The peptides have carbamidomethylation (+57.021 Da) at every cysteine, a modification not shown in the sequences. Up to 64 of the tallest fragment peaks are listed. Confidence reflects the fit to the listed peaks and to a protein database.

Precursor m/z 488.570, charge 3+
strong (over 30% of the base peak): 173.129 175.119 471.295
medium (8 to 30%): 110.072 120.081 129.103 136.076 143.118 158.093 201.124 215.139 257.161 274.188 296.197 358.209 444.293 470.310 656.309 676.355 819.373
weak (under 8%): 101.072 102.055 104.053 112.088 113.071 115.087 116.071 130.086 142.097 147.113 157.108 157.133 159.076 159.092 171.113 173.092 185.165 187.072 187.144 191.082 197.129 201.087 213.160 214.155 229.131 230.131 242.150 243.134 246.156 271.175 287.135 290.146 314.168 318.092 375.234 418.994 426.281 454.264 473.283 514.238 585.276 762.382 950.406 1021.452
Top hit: TVLEAMYAASHDR
Assignment confidence: 0.99
Not ruled out: none
Elemental formula: C62H98N18O21S
Monoisotopic mass: 1462.6875 Da
Bond coverage: 9 of 12
Protein match: 3-hydroxybutyryl-CoA dehydrogenase (mmgB1, A0ABY3YV66)
Position in protein: 271-283
Taxon: Streptomyces rimosus
Observed mass: 1462.688 Da
Identified fragments:
ion	m/z
imm(E)	102.055
imm(M)	104.053
imm(H)	110.072
imm(R-NH3)	112.088
imm(Y)	136.076
y(1)-H2O	157.108
y(1)-NH3	158.093
internal AS	159.076
internal EA-CO	173.092
a(2)	173.129
y(1)	175.119
internal VL-CO	185.165
internal EA	201.087
b(2)	201.124
internal VL	213.160
internal LE-CO	215.139
internal LE	243.134
y(2)	290.146
b(3)-H2O	296.197
internal LEA	314.168
y(4)	514.238
y(5)	585.276
y(6)	656.309
y(7)	819.373
y(8)	950.406
y(9)	1021.452

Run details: Source species: Streptomyces rimosus subsp. rimosus. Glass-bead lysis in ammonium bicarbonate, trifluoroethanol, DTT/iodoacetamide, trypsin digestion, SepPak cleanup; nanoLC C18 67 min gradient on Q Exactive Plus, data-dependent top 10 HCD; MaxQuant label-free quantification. Proteins were digested with trypsin. Where isotope peaks gave a fragment's charge, it was converted to its singly charged m/z.